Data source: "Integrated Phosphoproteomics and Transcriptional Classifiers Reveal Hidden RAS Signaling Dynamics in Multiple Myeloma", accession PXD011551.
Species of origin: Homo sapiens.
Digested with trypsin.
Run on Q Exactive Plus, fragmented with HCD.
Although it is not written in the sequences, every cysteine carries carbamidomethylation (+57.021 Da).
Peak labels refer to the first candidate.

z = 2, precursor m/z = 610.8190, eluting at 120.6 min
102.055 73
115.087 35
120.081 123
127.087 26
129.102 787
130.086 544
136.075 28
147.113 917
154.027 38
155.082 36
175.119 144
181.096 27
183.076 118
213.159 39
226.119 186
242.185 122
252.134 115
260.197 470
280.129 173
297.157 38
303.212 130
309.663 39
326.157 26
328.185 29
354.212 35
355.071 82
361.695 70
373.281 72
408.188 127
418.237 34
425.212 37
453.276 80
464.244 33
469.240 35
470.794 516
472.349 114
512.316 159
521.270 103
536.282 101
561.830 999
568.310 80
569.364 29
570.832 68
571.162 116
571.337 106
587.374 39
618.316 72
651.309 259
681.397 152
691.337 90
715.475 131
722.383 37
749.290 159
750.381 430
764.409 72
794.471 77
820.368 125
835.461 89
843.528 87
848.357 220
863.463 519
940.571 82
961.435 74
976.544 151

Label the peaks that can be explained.
y1 +K	147.113
y2 +I	260.197
y3 +I	373.281
y4 +V	472.349
y5 +D	587.374
y6 +K	715.475
y7 +Q	843.528
y8 +P	940.571
y8²⁺	470.794
b6	749.290
b7 +V	848.357
b8 +I	961.435
y1-H2O	129.102
y1-NH3	130.086
y2-H2O	242.185
y5-H2O	569.364
y9-H3PO4²⁺	512.316
b2-H3PO4	183.076
b3-H3PO4	280.129
b4-H3PO4	408.188
b5-H3PO4	536.282
b6-H3PO4	651.309
b6-H3PO4²⁺	326.157
b7-H3PO4	750.381
b8-H3PO4	863.463
b9-H3PO4	976.544
p-H3PO4²⁺	561.830
VI internal	213.159
PQ internal	226.119
DVI internal	328.185
PQK internal	354.212
PQKD internal	469.240
PQKDV internal	568.310
PQKDVI internal	681.397

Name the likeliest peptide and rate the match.
[Acetyl]-GT[Phospho]PQKDVIIK (prob. 0.99)

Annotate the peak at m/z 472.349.
m/z 472.349 is labelled y4, which refers to the last 4 residues (VIIK), charge 1+.